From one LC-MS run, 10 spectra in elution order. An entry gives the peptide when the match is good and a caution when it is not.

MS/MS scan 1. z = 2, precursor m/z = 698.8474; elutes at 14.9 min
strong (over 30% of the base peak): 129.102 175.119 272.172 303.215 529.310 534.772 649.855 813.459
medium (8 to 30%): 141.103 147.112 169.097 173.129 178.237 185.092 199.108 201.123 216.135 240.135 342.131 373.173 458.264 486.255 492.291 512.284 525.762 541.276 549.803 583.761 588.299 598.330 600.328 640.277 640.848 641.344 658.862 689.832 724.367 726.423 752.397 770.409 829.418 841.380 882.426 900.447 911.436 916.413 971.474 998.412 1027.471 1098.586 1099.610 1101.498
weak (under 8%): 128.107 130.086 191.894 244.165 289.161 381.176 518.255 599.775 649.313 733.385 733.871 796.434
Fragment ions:
ion	m/z
y1	175.119
y2	303.215
y4	529.310
y7	911.436
y9^2	541.276
y11^2	649.313
b2	201.123
b4	373.173
b5	486.255
y4-17	512.284
y5-98	598.330
y6-98	726.423
y7-98	813.459
y9-98^2	492.291
y10-98	1098.586
y10-98^2	549.803
y11-98^2	600.328
b8-98	770.409
a2	173.129
a5	458.264
precursor-98^2	649.855
internal SK	216.135
What it could be:
#1 VTDGISKS[+79.9663]PEKR	firm, 99%
PTMs: phosphorylation on S8
Theoretical neutral mass: 1395.6759 Da
Order not fixed by the main ion series: S6-S8, P9-E10

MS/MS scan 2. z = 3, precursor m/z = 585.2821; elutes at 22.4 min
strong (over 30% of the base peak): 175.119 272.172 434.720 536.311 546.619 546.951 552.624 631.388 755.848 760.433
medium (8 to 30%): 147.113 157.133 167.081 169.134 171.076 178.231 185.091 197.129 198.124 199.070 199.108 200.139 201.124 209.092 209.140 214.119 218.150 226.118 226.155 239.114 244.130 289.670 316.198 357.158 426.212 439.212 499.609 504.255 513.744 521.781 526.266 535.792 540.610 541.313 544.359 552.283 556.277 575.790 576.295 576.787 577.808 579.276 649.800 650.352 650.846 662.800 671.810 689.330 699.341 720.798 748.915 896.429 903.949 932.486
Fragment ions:
ion	m/z
y1	175.119
y4	544.359
y5	631.388
y5^2	316.198
y6	760.433
y11^2	699.341
b3	357.158
y3-17^2	200.139
y11-98^2	650.352
b8-98	896.429
precursor-98^3	552.624
precursor-18^3	579.276
What it could be:
#1 C[+57.0215]PVKQDS[+79.9663]VESQLKR	good, 90%
PTMs: carbamidomethylation on C1 and phosphorylation on S7
Theoretical neutral mass: 1752.8230 Da
Order not fixed by the main ion series: C1-V3, K4-V8, Q11-K13

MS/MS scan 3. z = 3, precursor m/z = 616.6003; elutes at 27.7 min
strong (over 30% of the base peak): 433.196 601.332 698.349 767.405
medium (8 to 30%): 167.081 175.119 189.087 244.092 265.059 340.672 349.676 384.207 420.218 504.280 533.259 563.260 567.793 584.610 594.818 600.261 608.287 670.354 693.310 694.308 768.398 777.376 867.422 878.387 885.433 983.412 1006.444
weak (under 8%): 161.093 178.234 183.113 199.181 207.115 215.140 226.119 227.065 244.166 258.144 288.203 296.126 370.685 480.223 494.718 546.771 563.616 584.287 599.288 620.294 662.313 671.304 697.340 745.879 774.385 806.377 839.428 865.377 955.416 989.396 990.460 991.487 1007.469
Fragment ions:
ion	m/z
y1	175.119
y4	504.280
y5	601.332
y7	865.377
y7^2	433.196
b2	189.087
b5	533.259
b6	620.294
b9	983.412
y6-98	670.354
y7-98	767.405
y7-98^2	384.207
b9-98	885.433
a2	161.093
a9	955.416
What it could be:
#1 TSSKESS[+79.9663]PVPS[+79.9663]PTLDR	good, 95%
PTMs: phosphorylation on S7 and phosphorylation on S11
Theoretical neutral mass: 1846.7751 Da
Order not fixed by the main ion series: T1-S2, S3-E5, S7-V9, P10-S11, T13-D15

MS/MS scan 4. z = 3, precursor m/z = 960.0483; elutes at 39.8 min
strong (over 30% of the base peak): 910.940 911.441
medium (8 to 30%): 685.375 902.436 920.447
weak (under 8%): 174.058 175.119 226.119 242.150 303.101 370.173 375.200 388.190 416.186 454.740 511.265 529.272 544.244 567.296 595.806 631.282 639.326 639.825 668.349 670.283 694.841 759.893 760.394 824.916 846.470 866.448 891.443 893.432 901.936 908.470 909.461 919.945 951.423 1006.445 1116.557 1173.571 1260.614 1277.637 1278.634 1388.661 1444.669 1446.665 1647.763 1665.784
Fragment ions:
ion	m/z
y12	1444.669
y17-17^2	1006.445
What it could be:
#1 YS[+79.9663]DTTDSDPENEPFDEDQHSQITK	speculative, 15%
#2 YSDTTDS[+79.9663]DPENEPFDEDQHSQITK	speculative, 15%
#3 YSDT[+79.9663]TDSDPENEPFDEDQHSQITK	speculative, 10%
#4 YSDTT[+79.9663]DSDPENEPFDEDQHSQITK	speculative, 10%
#5 none of these	tentative, 50%
These differ only in where the modification sits.

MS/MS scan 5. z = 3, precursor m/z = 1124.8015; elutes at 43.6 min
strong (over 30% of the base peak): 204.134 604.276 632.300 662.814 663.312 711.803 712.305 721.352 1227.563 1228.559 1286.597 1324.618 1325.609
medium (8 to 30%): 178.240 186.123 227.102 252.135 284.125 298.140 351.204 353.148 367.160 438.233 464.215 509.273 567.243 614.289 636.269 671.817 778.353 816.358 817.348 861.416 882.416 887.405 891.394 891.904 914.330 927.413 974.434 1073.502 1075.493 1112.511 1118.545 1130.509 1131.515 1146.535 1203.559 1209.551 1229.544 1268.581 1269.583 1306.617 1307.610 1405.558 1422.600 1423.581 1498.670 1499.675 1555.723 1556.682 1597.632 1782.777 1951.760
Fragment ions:
ion	m/z
y2	204.134
y3	351.204
y4	438.233
y5	509.273
y7	721.352
y14	1422.600
y14^2	711.803
b6	632.300
b9	887.405
b11	1075.493
b12	1146.535
b13	1203.559
y2-18	186.123
y9-98	861.416
y11-98	1073.502
y12-98	1130.509
y13-98	1227.563
y14-98	1324.618
y14-17	1405.558
y14-98^2	662.814
b6-18	614.289
b14-98	1286.597
b16-98	1498.670
b17-98	1555.723
b17-98^2	778.353
b19-98^2	891.394
b29-18^2	1423.581
a12	1118.545
internal PE	227.102
internal PPG	252.135
internal GPE	284.125
internal PEA	298.140
internal PDGP	367.160
internal PPGPD	464.215
internal PDGPEA	567.243
y14-98^2 13C	663.312
y14^2 13C	712.305
y12-98 13C	1131.515
y13-98 13C	1228.559
b16-98 13C	1499.675
What it could be:
#1 SSTEARPGTSTAGT[+79.9663]PDGPEAPPGPDAS[+79.9663]PDASFGK	firm, 99%
PTMs: phosphorylation on T14 and phosphorylation on S27
Theoretical neutral mass: 3371.3868 Da
Order not fixed by the main ion series: S1-R6, P7-T9, S10-T11, T14-A20, P21-S27, P28-D29, G33-K34

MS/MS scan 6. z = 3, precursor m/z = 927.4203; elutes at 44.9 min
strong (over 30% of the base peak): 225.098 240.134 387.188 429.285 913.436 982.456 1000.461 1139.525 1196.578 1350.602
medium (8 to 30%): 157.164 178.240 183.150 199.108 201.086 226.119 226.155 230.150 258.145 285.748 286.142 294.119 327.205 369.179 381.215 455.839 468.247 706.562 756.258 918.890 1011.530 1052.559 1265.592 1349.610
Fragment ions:
ion	m/z
y3	381.215
y4	468.247
y8	913.436
y9	1000.461
y11	1196.578
b2	258.145
b3	387.188
b9	1052.559
y9-18	982.456
y12-98	1265.592
b2-18	240.134
b3-18	369.179
a2	230.150
internal PT	199.108
internal KP	226.155
internal PTK	327.205
What it could be:
#1 EKEPTKPLES[+79.9663]PTS[+79.9663]PVSNETTSSFK	fair, 80%
#2 none of these	speculative, 20%

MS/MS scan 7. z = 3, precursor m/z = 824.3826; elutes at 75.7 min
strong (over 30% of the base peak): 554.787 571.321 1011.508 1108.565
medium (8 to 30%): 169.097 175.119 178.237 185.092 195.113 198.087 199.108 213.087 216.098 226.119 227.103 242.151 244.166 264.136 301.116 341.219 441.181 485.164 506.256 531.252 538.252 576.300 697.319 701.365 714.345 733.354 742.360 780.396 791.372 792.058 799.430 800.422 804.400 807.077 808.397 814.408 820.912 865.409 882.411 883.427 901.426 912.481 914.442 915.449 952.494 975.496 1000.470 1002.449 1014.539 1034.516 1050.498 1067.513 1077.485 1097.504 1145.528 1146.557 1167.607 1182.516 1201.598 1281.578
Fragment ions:
ion	m/z
y1	175.119
y5	571.321
y7	799.430
y9	1011.508
y9^2	506.256
y10	1108.565
y10^2	554.787
b2	216.098
b2-18	198.087
b11-98	1097.504
internal PPDLD	538.252
What it could be:
#1 SQPPS[+79.9663]PGLIAS[+79.9663]PAPPDLDPEAVR	good, 85%
#2 none of these	speculative, 15%
PTMs: phosphorylation on S5 and phosphorylation on S11
Theoretical neutral mass: 2470.1182 Da
Order not fixed by the main ion series: S1-Q2, P3-A13, P15-D16, L17-D18, P19-V22

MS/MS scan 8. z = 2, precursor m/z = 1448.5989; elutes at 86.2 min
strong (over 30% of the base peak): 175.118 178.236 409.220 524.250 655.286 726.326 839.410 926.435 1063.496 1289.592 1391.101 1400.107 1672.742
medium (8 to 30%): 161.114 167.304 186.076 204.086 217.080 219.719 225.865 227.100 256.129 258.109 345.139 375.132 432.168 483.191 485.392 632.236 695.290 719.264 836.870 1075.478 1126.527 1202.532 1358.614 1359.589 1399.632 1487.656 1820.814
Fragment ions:
ion	m/z
y1	175.118
y3	409.220
y4	524.250
y5	655.286
y6	726.326
y7	839.410
y8	926.435
y9	1063.496
y11	1289.592
b2	217.080
b3	345.139
b4	432.168
y12-98	1358.614
y13-98	1487.656
y15-98	1672.742
y15-98^2	836.870
b6-18	632.236
b7-18	719.264
internal PE	227.100
internal EQ	258.109
What it could be:
#1 SEQSSMSIEFGQES[+79.9663]PEHSLAMDFSR	firm, 99%
PTMs: phosphorylation on S14
Theoretical neutral mass: 2895.1729 Da
Order not fixed by the main ion series: S1-E2, S5-S14, P15-E16, F23-S24

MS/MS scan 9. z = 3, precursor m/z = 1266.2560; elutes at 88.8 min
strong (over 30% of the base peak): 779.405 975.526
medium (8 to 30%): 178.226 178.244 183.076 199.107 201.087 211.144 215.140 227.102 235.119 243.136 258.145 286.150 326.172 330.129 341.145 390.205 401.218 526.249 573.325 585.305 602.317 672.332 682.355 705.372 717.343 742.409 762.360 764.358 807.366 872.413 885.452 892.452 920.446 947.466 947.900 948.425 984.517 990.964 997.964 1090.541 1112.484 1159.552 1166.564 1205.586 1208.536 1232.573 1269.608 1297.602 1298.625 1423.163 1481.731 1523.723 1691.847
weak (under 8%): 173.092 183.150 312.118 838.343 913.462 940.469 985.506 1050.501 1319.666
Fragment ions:
ion	m/z
y3	401.218
y5	585.305
y6	682.355
y7	779.405
y7^2	390.205
y9	975.526
y10	1090.541
y11	1205.586
y13	1481.731
y15	1691.847
b2	286.150
b6	838.343
b9-98	1112.484
b17-98^2	947.900
internal DLP	326.172
internal PLYLD	602.317
internal PLYLDD	717.343
What it could be:
#1 RES[+79.9663]KEQQEDSSATSFSDLPLYLDDPVPPPSPER	fair, 70%
#2 none of these	speculative, 30%

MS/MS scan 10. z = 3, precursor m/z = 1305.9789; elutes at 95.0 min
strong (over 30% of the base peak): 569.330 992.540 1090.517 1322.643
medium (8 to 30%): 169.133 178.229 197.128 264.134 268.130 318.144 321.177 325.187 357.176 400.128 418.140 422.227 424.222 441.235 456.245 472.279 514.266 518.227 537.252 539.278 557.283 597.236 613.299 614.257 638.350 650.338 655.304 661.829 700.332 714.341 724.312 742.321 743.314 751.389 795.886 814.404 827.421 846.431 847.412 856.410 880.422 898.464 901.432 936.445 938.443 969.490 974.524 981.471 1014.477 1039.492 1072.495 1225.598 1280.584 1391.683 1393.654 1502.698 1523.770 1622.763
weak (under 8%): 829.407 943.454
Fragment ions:
ion	m/z
y4	472.279
y5	569.330
y8	936.445
y10	1090.517
b3	418.140
b5	614.257
b6	742.321
b8	938.443
b9	1039.492
y6-98	638.350
y10-98	992.540
y10-17^2	537.252
y19-18^2	981.471
b3-18	400.128
b5-17	597.236
b6-18	724.312
b14-17	1622.763
internal PV-28	169.133
internal PV	197.128
internal PVQ	325.187
internal PSTA	357.176
internal ETLP	441.235
internal PSTAV	456.245
internal TTWE	518.227
What it could be:
#1 QC[+57.0215]EPVQPVTTWEIASLPSTAVTSETLPGSLS[+79.9663]PPVEK	good, 85%
#2 none of these	speculative, 15%
PTMs: carbamidomethylation on C2 and phosphorylation on S31
Theoretical neutral mass: 3914.8901 Da
Order not fixed by the main ion series: Q1-E3, P4-V5, P7-V8, T10-L26, P27-G28, S29-S31, P33-K36

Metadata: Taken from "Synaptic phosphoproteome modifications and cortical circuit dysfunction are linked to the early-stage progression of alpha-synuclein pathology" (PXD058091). The specimen is from Mus musculus. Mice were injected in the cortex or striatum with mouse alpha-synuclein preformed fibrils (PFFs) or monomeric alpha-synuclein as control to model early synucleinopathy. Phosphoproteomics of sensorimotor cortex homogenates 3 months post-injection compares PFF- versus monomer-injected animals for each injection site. The digestion used trypsin. Note that the data were acquired on Orbitrap Fusion Lumos with HCD fragmentation.